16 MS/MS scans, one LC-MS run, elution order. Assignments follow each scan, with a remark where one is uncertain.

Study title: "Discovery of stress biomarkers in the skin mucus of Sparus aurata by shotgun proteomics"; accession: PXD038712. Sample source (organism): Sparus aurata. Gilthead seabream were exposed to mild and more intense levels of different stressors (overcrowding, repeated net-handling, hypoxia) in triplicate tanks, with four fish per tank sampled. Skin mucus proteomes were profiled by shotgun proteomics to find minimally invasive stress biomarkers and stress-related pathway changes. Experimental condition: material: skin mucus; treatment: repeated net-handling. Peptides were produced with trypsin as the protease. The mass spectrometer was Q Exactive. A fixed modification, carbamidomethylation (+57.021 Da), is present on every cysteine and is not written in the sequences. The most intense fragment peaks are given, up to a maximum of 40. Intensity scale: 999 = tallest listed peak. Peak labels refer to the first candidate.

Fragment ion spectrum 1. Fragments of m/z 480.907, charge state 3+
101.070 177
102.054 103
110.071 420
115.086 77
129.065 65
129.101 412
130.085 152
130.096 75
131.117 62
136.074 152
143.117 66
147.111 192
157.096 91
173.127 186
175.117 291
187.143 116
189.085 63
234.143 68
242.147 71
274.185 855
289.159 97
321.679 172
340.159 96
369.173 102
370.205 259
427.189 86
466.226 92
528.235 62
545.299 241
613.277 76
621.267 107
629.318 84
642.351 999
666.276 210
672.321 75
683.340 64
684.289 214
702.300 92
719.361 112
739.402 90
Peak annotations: 642.351: y6, 274.185: y2, 110.071: Imm-H, 129.101: internal GV-28, 175.117: y1, 370.205: y7^2+, 545.299: y5, 684.289: b7-18, 321.679: y6^2+, 369.173: internal SSPP, 340.159: b3, 466.226: internal PPGVD, 702.300: b7, 157.096: internal GV, 739.402: y7, 427.189: b4, 189.085: internal ST, 528.235: b5
Call: TTHSTSSPPGVDVR (very strong)
Mods: none
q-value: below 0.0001
Protein: Group XV phospholipase A2 (PLA2G15, A0A023I9C4)

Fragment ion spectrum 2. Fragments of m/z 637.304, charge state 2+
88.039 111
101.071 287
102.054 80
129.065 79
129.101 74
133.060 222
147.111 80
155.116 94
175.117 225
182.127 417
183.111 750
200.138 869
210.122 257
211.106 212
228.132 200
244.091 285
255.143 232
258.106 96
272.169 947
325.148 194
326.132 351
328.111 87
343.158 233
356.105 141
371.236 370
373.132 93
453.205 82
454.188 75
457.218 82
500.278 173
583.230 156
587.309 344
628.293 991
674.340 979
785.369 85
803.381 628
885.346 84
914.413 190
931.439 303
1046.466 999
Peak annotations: 1046.466: y9, 628.293: prec-18^2+, 674.340: y6, 272.169: y2, 200.138: a2, 803.381: y7, 371.236: y3, 326.132: b3-17, 587.309: y5, 931.439: y8, 101.071: a1, 244.091: internal DQ, 210.122: b2-18, 343.158: b3, 255.143: y2-17, 175.117: y1, 211.106: b2-17, 228.132: b2, 325.148: b3-18, 914.413: y8-17, 500.278: y4, 583.230: b5-17, 88.039: Imm-D, 258.106: internal QE, 373.132: internal DQE, 785.369: y7-18, 885.346: b8-18, 457.218: y8-18^2+, 453.205: b4-18, 102.054: Imm-E, 454.188: b4-17
Call: QVDQESSEVPR (very strong)
Mods: none
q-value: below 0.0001

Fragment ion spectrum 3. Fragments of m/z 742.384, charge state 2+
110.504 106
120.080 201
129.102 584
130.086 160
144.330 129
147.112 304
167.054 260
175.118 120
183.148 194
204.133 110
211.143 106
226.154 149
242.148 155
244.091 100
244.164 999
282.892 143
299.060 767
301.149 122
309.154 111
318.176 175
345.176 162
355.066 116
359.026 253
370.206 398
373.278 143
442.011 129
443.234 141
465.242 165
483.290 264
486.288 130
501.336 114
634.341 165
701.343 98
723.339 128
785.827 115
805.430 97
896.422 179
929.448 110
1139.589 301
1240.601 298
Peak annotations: 244.164: y2, 129.102: y1-18, 147.112: y1, 1139.589: y10, 1240.601: b11, 345.176: b3, 130.086: y1-17, 226.154: y2-18, 929.448: y8, 701.343: y6
Call: KSEPIVEDVQDPK (strong)
Mods: none
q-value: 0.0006
Protein: Regulator of chromosome condensation 1 (RCC1, A0A671W5U6)

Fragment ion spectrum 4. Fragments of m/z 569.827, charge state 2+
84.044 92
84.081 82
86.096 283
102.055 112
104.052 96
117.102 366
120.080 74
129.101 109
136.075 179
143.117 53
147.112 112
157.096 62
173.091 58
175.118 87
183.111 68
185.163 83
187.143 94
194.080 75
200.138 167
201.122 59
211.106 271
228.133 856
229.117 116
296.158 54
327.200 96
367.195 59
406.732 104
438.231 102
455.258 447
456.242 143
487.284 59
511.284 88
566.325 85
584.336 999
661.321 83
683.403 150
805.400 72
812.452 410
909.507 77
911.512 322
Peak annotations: 584.336: y6, 228.133: b2, 812.452: y8, 911.512: y9, 211.106: b2-17, 200.138: a2, 683.403: y7, 456.242: b4, 229.117: internal VE, 102.055: Imm-E, 147.112: y1, 129.101: y1-18, 438.231: b4-18, 327.200: b3, 84.044: Imm-E-18, 511.284: y10-18^2+, 566.325: y6-18, 84.081: Imm-K-17, 367.195: internal PPTA, 487.284: y5, 201.122: y2-17, 173.091: internal TA, 296.158: internal PPT
Call: VQVEVPPTAAK (very strong)
Mods: none
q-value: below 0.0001
Protein: Calpastatin (cast, A0A671UB59)

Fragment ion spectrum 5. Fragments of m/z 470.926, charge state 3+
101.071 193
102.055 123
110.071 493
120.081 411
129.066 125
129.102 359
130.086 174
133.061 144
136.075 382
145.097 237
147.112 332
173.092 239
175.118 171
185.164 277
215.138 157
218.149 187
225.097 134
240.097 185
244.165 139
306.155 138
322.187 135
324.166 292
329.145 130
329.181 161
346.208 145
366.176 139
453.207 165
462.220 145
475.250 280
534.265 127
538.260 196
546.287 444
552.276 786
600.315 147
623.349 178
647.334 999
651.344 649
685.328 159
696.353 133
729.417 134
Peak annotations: 647.334: y6, 552.276: b5, 651.344: b6, 110.071: Imm-H, 546.287: y5, 129.102: y1-18, 147.112: y1, 324.166: b3, 475.250: y4, 173.092: internal TA, 145.097: internal TA-28, 101.071: Imm-Q, 218.149: y2, 623.349: a6, 130.086: y1-17, 453.207: internal SHID, 329.181: y3-17, 215.138: internal IT, 346.208: y3, 366.176: internal HID, 306.155: b3-18, 225.097: internal SH, 329.145: internal AEQ, 534.265: b5-18, 102.055: Imm-E
Call: VSHIDVITAEQAK (very strong)
Mods: none
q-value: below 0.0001
Protein: Structural maintenance of chromosomes protein (SMC3, A0A671VZ42)

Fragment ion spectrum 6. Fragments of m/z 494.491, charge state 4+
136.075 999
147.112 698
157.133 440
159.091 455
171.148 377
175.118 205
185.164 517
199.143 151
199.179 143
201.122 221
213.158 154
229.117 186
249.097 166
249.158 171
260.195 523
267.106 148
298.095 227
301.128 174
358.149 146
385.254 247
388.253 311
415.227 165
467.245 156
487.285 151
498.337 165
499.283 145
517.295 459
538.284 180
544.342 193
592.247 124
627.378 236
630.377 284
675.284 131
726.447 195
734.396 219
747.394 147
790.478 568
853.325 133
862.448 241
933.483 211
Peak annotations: 136.075: Imm-Y, 147.112: y1, 185.164: a2, 159.091: Imm-W, 862.448: y8, 734.396: y7, 933.483: y9, 415.227: y5, 467.245: y9^2+, 213.158: b2
Call: LVCHMTNWAQYRPGGGK (strong)
Mods: only the fixed ones
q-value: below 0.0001
Protein: Chitotriosidase-1 (LOC115583589, A0A671V7Y3)
Probable co-eluting peptide: GYHYATCLEGALK/3 at m/z 494.90, with 260.195: y2, 358.149: b3, 388.253: y4, 517.295: y5, 592.247: b5, 630.377: y6, 853.325: b7

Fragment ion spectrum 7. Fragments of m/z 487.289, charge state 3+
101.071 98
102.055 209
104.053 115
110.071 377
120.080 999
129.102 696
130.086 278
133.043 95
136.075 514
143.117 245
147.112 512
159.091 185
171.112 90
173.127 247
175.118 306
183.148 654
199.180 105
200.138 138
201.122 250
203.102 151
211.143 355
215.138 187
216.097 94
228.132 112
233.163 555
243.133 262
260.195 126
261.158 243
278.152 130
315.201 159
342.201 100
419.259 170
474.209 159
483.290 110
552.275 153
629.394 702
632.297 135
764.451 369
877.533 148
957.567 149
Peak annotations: 120.080: Imm-F, 629.394: y6, 129.102: y1-18, 233.163: a2, 147.112: y1, 130.086: y1-17, 261.158: b2, 102.055: Imm-E, 419.259: y4, 315.201: y6^2+, 957.567: y9, 483.290: internal PLSGK
Call: LFLETNLPLSGKK (strong)
Mods: none
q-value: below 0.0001
Protein: Nucleolar protein 56 (NOP56, A0A671U415)

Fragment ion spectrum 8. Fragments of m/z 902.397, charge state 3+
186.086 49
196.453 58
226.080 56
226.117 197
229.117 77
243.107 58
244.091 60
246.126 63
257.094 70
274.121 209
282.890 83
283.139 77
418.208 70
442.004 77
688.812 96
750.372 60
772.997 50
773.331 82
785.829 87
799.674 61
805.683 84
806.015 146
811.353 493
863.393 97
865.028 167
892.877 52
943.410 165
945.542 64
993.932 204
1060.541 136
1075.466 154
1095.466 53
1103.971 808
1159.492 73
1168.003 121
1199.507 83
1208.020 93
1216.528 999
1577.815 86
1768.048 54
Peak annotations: 1216.528: y21^2+, 1103.971: y19^2+, 811.353: y21^3+, 274.121: b2, 993.932: y17^2+, 226.117: internal PQ, 943.410: y16^2+, 1075.466: y18^2+, 1168.003: y20^2+, 863.393: y15^2+, 1208.020: y21-17^2+, 283.139: internal PQG, 1159.492: y20-17^2+, 945.542: y8, 246.126: a2, 1095.466: y19-17^2+, 186.086: internal QG
Call: ICPQGYTCCTSGMEDELATLSRR (strong)
Mods: only the fixed ones
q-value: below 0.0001
Protein: Glypican-1 (GPC1, A0A671XN67)

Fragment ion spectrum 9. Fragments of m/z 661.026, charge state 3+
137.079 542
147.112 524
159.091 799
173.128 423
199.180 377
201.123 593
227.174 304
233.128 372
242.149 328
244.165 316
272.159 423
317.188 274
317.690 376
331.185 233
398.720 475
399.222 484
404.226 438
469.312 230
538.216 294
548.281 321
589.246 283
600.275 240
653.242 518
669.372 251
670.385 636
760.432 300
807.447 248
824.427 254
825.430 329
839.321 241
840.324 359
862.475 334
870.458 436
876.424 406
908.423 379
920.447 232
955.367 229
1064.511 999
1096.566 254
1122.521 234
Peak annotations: 147.112: y1, 870.458: y16^2+, 242.149: b2, 669.372: y12^2+
Call: LQSDISPLHQSLSVLSEK (weak)

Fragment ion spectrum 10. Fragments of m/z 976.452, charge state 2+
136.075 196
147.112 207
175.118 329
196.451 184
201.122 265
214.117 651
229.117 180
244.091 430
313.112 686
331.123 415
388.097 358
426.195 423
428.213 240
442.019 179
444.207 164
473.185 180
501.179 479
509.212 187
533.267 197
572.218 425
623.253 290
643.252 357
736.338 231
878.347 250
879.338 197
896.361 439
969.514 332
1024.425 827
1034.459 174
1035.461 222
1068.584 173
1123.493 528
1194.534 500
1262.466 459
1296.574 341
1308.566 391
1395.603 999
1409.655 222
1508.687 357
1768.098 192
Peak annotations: 1395.603: y12, 1024.425: y8, 313.112: b3-18, 1123.493: y9, 1194.534: y10, 896.361: y7, 244.091: b2, 426.195: b4-18, 331.123: b3, 1308.566: y11, 1508.687: y13, 175.118: y1, 623.253: y5, 201.122: internal SL, 736.338: y6, 879.338: y7-17, 509.212: y4, 444.207: b4
Call: DQSLLSNAVQCLNSCSR (very strong)
Mods: only the fixed ones
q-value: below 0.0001
Protein: Ubiquitin protein ligase E3 component n-recognin 4 (UBR4, A0A671TLH6)

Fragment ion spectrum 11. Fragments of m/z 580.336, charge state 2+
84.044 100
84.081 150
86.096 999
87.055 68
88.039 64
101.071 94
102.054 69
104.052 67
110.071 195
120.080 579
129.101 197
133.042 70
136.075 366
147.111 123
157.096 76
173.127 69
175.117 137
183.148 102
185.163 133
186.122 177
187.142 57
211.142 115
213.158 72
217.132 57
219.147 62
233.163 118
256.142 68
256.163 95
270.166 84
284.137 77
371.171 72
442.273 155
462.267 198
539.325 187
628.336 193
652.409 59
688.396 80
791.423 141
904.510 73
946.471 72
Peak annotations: 86.096: Imm-L/I, 120.080: Imm-F, 462.267: y4, 129.101: a2, 84.081: Imm-K-17, 791.423: y7, 185.163: internal VI-28, 147.111: y1, 256.163: b3, 157.096: b2, 904.510: y8, 213.158: internal VI, 88.039: Imm-D
Call: VGVIDLTPFAK (strong)
Mods: none
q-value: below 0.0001
Protein: Dimethylglycine dehydrogenase, mitochondrial (DMGDH, A0A671VKX2)

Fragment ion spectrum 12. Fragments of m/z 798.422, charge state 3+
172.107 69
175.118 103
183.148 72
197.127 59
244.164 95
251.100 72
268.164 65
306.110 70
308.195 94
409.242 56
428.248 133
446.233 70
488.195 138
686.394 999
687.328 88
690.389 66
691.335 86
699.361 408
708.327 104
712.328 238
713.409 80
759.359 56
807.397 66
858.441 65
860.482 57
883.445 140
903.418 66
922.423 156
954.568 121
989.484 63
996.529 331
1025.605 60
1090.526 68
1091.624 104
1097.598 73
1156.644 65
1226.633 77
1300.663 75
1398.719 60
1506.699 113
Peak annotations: 686.394: y6, 699.361: y13^2+, 996.529: b10, 883.445: b9, 488.195: internal PSSTD, 175.118: y1, 308.195: internal IPP, 687.328: b7, 1300.663: y12, 1090.526: y10, 268.164: internal PIG, 858.441: y8, 989.484: y9, 197.127: internal PV, 409.242: internal PPIT
Call: AKPSSTDPVIPPITMGDPPIGFR (strong)
Mods: none
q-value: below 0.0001
Protein: Pyruvate carboxylase (PC, A0A671YZ76)
Probable co-eluting peptide: QAPQTIHLPTGDTLDVFDAAER/3 at m/z 799.07, with 446.233: y4, 708.327: y6, 807.397: y7, 922.423: y8, 1506.699: y14

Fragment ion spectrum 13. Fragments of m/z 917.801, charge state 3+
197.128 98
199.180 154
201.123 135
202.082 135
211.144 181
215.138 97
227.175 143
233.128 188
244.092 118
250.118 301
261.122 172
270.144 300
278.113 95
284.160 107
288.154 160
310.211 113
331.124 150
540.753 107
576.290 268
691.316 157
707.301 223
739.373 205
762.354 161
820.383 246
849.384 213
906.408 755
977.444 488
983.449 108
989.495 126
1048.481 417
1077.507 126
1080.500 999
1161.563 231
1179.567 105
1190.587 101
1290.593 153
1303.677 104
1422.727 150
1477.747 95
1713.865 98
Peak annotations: 906.408: y8, 977.444: y9, 1048.481: y10, 270.144: b3-18, 576.290: y4, 1161.563: y11, 849.384: y7, 739.373: b13^2+, 762.354: y6, 288.154: b3, 691.316: y5, 199.180: internal IL-28, 331.124: internal GSAD, 227.175: internal IL, 201.123: internal TV, 1477.747: b13
Call: STVLSLDWHPNNILLAAGSADLQCR (strong)
Mods: only the fixed ones
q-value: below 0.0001
Protein: Actin-related protein 2/3 complex subunit (zgc:86896, A0A671UDP1)

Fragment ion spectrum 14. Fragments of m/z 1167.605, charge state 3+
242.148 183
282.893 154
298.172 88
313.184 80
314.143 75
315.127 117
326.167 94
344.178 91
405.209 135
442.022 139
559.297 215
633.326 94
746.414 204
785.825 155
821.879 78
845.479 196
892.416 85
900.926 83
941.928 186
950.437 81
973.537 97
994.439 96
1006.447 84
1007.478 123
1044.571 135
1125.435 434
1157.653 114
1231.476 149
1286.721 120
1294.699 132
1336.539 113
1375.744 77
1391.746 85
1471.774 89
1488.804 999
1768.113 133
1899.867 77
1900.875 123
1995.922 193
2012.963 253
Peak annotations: 1488.804: y15, 2012.963: b17, 1995.922: b17-17, 941.928: b16-17^2+, 242.148: b2, 405.209: b3, 1294.699: y13, 1900.875: b16 M+1, 315.127: y3-17, 1471.774: y15-17, 1391.746: y14, 950.437: b16^2+, 313.184: internal QAL, 821.879: b14^2+, 1899.867: b16, 314.143: y3-18
Call: QLYCLLQTHQGQDGWALPPGPGLNIVQALQGQ (weak)

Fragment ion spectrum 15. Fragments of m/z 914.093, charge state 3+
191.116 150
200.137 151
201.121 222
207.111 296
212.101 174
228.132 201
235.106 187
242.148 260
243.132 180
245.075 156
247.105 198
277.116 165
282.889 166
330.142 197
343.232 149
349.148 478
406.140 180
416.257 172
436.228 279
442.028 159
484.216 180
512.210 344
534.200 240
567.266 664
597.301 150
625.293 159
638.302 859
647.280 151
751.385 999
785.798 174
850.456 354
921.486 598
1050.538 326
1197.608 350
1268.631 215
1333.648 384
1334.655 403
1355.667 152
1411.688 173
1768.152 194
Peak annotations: 751.385: y6, 638.302: y5, 567.266: y4, 921.486: y8, 349.148: b3, 850.456: y7, 1197.608: y10, 512.210: b4, 1050.538: y9, 207.111: a2, 436.228: y3, 201.121: internal IS, 1268.631: y11, 235.106: b2, 484.216: a4, 277.116: internal FE, 625.293: b5, 245.075: internal DE, 1355.667: y12, 597.301: a5
Call: AYNYISDEVDSQSAFEAVIAMFNR (very strong)
Mods: none
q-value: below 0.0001
Protein: UDP-glucose ceramide glucosyltransferase-like 1 (UGGT1, A0A671YMB6)

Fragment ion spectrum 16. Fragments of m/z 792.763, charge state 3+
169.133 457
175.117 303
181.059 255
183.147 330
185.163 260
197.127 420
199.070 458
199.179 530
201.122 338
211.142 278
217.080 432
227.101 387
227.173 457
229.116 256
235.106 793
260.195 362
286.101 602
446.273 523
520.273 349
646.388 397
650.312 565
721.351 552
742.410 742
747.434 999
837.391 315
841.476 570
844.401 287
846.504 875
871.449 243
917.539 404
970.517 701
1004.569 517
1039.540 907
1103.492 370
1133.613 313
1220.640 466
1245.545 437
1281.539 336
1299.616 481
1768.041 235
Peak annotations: 747.434: y6, 1039.540: b10-18, 846.504: y7, 742.410: b7, 970.517: b9, 841.476: b8, 446.273: y3, 1004.569: y9, 1220.640: y11, 199.070: internal ES-18, 169.133: a2, 217.080: internal ES, 197.127: b2, 917.539: y8, 646.388: y5, 260.195: y2, 201.122: internal VT, 1133.613: y10, 229.116: internal EV
Call: VPVLFGEVESVSESAVTSLWLK (very strong)
Mods: none
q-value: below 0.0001
Protein: Methionine adenosyltransferase 2 subunit beta (MAT2B, A0A671TSU7)